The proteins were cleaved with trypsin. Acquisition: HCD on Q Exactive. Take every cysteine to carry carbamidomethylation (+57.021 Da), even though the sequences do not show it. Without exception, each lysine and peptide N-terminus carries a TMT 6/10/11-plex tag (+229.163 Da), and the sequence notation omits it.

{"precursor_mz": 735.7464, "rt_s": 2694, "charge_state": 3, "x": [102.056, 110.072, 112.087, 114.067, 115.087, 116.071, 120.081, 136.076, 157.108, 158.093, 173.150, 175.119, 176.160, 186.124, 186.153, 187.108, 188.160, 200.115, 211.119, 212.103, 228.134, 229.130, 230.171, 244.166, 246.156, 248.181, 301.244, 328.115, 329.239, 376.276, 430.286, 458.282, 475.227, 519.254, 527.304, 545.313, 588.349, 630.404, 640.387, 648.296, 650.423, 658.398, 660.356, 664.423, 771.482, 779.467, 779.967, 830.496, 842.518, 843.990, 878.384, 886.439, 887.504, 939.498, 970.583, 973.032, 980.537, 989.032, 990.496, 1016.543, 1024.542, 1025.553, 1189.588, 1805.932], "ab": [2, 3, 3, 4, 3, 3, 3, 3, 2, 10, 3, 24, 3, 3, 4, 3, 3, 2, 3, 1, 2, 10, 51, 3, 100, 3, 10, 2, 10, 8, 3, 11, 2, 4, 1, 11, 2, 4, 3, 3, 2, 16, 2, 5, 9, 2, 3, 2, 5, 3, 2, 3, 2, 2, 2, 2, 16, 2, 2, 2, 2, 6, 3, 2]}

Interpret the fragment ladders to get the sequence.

Taking the precursor at m/z 735.7464 with its charge of 3+, we get a neutral mass of 2204.217 Da.

The y series goes from the C-terminus, and its starting value is water plus a proton (19.018):
y1 175.119: +156.101 = R
y2 246.156: +71.037 = A
y(n) 519.254: +273.098 = a gap, perhaps C(+57.02) + L/I, or S + W
y(n) 648.296: +129.042 = E
y(n) 878.384: +230.088 = a gap, perhaps E + T
From the last y ion to the intact peptide (MH+): 1326.84 = a gap that this step does not resolve

b series from the N-terminal end, starting value H+ (1.007):
b1 329.239: +328.232 = V with the terminal +229.16
b2 458.282: +129.043 = E
b3 545.313: +87.031 = S
b4 658.398: +113.085 = L/I
b5 771.482: +113.084 = L/I
b6 842.518: +71.036 = A
b7 970.583: +128.065 = Q

Between the cleavages of b 970.583 and y 878.384, by the precursor mass: 357.26 = K(+229.16)

These steps get as far as VESLLAQK{230.088}E{273.098}AR, leaving the gaps open. Any L could be I.

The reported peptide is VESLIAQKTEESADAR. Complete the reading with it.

The gap of 230.088 is TE, calculated 230.090.
The gap of 273.098 is SAD, calculated 273.096.
Calculated mass 2204.205 Da; observed 2204.217 Da.

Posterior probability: 99%
Peak annotations:
E immonium	102.056
R-NH3 immonium	112.087
y1-H2O+	157.108
y1-NH3+	158.093
y1+	175.119
y2-NH3+	229.130
tag ion	230.171
y2+	246.156
a1+	301.244
b1+	329.239
a2+	430.286
b2+	458.282
y5+	519.254
b3-H2O+	527.304
b3+	545.313
a4+	630.404
b4-H2O+	640.387
y6+	648.296
b4+	658.398
b8++	664.423
b5+	771.482
b10++	779.467
b10++ isotope	779.967
b6+	842.518
b11++	843.990
y8+	878.384
b12++	887.504
b7+	970.583
b14++	980.537